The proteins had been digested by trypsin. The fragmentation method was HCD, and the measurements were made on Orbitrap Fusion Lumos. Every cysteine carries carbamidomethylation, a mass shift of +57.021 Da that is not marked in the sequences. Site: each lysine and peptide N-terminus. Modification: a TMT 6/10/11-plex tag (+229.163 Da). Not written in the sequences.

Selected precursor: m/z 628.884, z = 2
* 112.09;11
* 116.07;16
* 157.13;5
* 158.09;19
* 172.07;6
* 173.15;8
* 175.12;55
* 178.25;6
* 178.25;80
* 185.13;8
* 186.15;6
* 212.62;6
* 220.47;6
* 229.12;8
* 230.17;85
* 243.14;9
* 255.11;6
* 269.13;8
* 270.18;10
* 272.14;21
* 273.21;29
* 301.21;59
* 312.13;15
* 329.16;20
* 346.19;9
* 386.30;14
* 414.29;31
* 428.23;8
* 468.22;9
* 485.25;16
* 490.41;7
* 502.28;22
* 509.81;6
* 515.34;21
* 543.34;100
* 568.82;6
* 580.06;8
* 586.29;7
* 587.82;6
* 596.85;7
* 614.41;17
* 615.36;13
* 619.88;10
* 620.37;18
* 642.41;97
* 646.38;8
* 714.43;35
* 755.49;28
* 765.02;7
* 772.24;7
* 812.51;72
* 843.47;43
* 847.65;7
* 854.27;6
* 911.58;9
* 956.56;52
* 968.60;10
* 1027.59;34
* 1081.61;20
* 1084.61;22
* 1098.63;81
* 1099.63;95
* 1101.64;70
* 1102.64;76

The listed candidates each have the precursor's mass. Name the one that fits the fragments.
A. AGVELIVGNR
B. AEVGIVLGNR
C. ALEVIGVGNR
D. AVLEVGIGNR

Candidate C. b and y ions matched in the spectrum: 7 for A, 6 for B, 15 for C and 8 for D.

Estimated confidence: confident, 99%
Peak annotations: y1 (175.12) | y3 (346.19) | y5 (502.28) | y6 (615.36) | y7 (714.43) | y8 (843.47) | y9 (956.56) | b1 (301.21) | b2 (414.29) | b3 (543.34) | b4 (642.41) | b5 (755.49) | b6 (812.51) | b7 (911.58) | b8 (968.60) | y1-NH3 (158.09) | y2-NH3 (272.14) | y3-NH3 (329.16) | y4-NH3 (428.23) | y5-NH3 (485.25) | a1 (273.21) | a2 (386.30) | a3 (515.34) | a4 (614.41) | p-H2O^2 (619.88) | p-NH3^2 (620.37) | int(GN) (172.07) | int(EV) (229.12) | int(LE) (243.14) | int(VIG) (270.18) | immonium R-NH3 (112.09) | cleaved tag (230.17)